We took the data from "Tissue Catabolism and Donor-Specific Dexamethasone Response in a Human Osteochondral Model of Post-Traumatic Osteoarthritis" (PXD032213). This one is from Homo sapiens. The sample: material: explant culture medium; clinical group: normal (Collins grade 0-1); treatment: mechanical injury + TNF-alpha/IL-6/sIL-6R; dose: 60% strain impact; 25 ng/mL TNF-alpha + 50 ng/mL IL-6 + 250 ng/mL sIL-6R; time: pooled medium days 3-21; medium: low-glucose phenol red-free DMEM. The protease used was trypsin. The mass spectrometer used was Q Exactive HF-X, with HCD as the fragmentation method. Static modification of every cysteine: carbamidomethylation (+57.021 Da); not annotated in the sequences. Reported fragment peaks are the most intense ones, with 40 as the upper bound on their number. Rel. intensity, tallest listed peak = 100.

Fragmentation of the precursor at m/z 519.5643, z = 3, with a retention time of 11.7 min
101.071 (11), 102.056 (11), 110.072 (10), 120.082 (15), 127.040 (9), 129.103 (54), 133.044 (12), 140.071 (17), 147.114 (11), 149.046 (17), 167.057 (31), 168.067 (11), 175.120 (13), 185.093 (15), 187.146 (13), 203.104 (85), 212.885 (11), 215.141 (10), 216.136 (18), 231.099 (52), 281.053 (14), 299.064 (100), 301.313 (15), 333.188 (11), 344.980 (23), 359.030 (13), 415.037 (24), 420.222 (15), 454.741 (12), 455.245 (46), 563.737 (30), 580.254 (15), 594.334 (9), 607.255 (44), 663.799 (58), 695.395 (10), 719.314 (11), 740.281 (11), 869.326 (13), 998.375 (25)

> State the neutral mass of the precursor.
Applying (m/z − 1.00728) × 3 yields 1555.671 Da.

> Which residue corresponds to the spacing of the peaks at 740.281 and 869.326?
A difference of 129.045 is observed; it matches glutamate (E), residue mass 129.043.

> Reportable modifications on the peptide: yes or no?
No, none.

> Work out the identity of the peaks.
y1 +R = 175.120, y3 +TG = 333.188, y4 +S = 420.222, y5 +C = 580.254, y6 +C = 740.281, y7 +E = 869.326, y8 +E = 998.375, y9^2 +K = 563.737, y10^2 +S = 607.255, y11^2 +L = 663.799, b2 +TE = 231.099, y12-H2O^2 = 719.314, a2 = 203.104, internal-SK = 216.136, immonium E = 102.056, immonium C(cam) = 133.044

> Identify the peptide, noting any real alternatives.
TELSKEECCSTGR
Certainty: 99%

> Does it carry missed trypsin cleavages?
The number of missed sites is 1: after K5.

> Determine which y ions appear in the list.
y1, y3, y4, y5, y6, y7, y8, y9, y10 and y11.

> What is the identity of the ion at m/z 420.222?
m/z 420.222 = y4; the last 4 residues (STGR), charge 1+.